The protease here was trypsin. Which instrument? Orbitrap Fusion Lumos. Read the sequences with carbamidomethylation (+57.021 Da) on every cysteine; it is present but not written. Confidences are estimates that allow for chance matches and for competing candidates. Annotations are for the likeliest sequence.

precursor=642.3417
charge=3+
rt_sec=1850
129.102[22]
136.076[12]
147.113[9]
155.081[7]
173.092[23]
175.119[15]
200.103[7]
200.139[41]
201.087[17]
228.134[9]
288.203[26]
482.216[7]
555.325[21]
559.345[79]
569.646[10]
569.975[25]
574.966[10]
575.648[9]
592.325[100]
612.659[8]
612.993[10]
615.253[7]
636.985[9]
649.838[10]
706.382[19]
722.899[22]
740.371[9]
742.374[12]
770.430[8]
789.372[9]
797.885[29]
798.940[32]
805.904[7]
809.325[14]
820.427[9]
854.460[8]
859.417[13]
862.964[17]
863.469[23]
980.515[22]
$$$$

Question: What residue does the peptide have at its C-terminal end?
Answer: Arginine, R.

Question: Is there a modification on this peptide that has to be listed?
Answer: None.

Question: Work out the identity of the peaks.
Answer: 173.092 (a2), 175.119 (y1), 201.087 (b2), 288.203 (y2), 575.648 (y15³⁺), 592.325 (y10²⁺), 649.838 (y11²⁺), 706.382 (y12²⁺), 742.374 (b7), 770.430 (y13²⁺), 798.940 (y14²⁺), 854.460 (y15-NH3²⁺), 862.964 (y15²⁺), 863.469 (y15²⁺ M+1)

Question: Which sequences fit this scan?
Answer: AEQGKLDPVIGRDEEIR
Assignment confidence: 0.99